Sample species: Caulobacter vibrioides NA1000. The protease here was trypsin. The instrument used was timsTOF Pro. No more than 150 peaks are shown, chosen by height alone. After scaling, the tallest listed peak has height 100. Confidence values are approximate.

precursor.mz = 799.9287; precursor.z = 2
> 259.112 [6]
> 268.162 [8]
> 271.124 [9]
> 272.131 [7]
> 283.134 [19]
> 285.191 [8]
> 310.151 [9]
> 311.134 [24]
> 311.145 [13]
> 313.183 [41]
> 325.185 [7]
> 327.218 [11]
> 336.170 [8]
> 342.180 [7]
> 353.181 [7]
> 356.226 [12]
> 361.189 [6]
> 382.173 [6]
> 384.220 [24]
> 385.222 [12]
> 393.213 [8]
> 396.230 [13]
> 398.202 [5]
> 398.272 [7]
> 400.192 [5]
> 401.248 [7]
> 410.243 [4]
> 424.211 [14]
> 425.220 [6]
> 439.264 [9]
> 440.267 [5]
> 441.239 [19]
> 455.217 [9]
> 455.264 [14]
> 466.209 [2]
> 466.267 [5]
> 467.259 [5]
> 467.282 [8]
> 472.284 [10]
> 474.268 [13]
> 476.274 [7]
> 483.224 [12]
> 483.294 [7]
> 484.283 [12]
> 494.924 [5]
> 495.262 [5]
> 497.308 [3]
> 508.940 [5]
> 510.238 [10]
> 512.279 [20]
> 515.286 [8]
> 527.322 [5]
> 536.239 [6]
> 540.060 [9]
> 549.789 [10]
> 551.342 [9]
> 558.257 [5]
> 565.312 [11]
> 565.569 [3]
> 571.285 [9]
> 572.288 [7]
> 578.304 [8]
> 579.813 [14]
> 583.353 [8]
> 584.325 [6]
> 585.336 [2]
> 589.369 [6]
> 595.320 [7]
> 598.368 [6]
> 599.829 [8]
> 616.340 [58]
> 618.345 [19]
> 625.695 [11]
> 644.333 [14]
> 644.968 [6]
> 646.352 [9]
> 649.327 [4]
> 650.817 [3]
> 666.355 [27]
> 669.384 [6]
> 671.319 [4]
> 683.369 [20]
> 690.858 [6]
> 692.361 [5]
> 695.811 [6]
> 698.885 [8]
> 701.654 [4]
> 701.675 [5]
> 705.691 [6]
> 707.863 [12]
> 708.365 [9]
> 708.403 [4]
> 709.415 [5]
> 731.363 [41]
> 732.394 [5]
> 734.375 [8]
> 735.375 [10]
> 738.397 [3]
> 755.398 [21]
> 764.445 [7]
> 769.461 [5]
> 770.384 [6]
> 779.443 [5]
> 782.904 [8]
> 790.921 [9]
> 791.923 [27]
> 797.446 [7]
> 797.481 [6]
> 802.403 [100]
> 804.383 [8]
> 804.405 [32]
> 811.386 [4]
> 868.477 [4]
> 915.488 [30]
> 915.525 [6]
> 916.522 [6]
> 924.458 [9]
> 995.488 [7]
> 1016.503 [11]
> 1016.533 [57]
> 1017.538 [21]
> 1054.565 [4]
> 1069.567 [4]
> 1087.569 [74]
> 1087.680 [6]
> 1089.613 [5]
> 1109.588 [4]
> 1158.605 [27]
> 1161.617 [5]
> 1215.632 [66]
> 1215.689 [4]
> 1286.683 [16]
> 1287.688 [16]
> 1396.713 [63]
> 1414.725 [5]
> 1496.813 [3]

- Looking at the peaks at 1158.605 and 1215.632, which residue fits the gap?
  Taking the difference yields 57.027, in agreement with glycine (G), residue mass 57.021.

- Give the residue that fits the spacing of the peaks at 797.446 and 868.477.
  Peak-to-peak difference 71.031; matches alanine (A), residue mass 71.037.

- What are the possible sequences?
  LAQAGAATLADAALGER
Posterior probability: 0.99

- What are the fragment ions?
  - a3, 285.191
- b3, 313.183
- a4, 356.226
- b4, 384.220
- b4 13C, 385.222
- b5-NH3, 424.211
- b5, 441.239
- y4, 474.268
- a6, 484.283
- b6-NH3, 495.262
- b6, 512.279
- b7-H2O, 565.312
- y12-NH3²⁺, 571.285
- y12²⁺, 579.813
- y6, 616.340
- b8-H2O, 666.355
- y15²⁺, 707.863
- y15²⁺ 13C, 708.365
- y7, 731.363
- y16-H2O²⁺, 734.375
- b9-H2O, 779.443
- parent-H2O²⁺, 790.921
- b9, 797.446
- y8, 802.403
- b10, 868.477
- y9, 915.488
- y10, 1016.533
- y10 13C, 1017.538
- b12, 1054.565
- y11-H2O, 1069.567
- y11, 1087.569
- y12, 1158.605
- y13, 1215.632
- y14, 1286.683
- y14 13C, 1287.688
- y15-H2O, 1396.713
- y15, 1414.725

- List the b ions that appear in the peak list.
  b3, b4, b5, b6, b9, b10 and b12.

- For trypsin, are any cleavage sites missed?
  Zero missed sites.

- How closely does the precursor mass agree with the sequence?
  m/z (calc) = 799.9285; error = +0.3 ppm.

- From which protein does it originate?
  UDP-3-O-acylglucosamine N-acyltransferase (lpxD, B8GWR3), residues 18 to 34.